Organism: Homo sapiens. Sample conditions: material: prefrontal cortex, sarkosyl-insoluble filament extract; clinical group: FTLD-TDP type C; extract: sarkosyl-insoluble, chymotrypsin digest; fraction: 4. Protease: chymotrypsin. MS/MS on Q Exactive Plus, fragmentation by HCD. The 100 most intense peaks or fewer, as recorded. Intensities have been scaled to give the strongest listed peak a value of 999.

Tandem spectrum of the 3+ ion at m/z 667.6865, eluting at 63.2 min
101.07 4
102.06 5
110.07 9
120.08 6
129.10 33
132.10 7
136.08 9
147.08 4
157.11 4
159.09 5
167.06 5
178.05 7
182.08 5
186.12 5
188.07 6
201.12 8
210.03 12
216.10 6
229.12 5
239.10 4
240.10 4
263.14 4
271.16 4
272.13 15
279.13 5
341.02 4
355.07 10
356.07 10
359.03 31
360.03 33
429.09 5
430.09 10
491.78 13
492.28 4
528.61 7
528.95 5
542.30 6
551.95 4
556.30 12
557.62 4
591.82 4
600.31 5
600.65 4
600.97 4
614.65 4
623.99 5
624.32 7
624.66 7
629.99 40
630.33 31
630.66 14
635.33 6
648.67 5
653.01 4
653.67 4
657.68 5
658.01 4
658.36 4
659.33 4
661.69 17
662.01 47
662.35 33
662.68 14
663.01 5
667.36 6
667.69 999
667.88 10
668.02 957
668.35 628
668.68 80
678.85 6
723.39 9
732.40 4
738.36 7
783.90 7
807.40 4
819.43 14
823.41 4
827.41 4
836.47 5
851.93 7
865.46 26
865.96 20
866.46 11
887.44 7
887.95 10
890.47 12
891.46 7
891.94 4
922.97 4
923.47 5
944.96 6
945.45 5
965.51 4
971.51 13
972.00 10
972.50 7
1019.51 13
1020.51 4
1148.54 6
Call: RDLRAQLEEASSARSQAL
ID confidence: almost certain
Mods: none
Calculated monoisotopic mass: 2000.0399 Da
Matched intensity: 85%
Source protein: Alpha-internexin (INA, Q16352)
Organism: Homo sapiens
Assignments:
p+++: 667.69
p+++ 13C: 668.02
p+++ 13C2: 668.35
p+++ 13C3: 668.68
p-NH3+++: 662.01
p-NH3+++ 13C: 662.35
y16++: 865.46
y16++ 13C: 865.96
p-H2O+++: 661.69
b2: 272.13
y8: 819.43
p-NH3+++ 13C2: 662.68
y10: 1019.51
b8++: 491.78
b9++: 556.30
y9: 890.47
y16++ 13C2: 866.46
b6-NH3: 723.39
b16-NH3++: 891.46
b14-NH3++: 783.90
y1: 132.10
b12++: 678.85
y11: 1148.54
b11++: 635.33
p-NH3+++ 13C3: 663.01
imm E: 102.06
b7-NH3: 836.47
y17++ 13C: 923.47
b15-NH3++: 827.41
y17++: 922.97
b4++: 271.16
y10 13C: 1020.51
imm Q: 101.07
b10++: 591.82
b8++ 13C: 492.28
y7: 732.40
b8-NH3: 965.51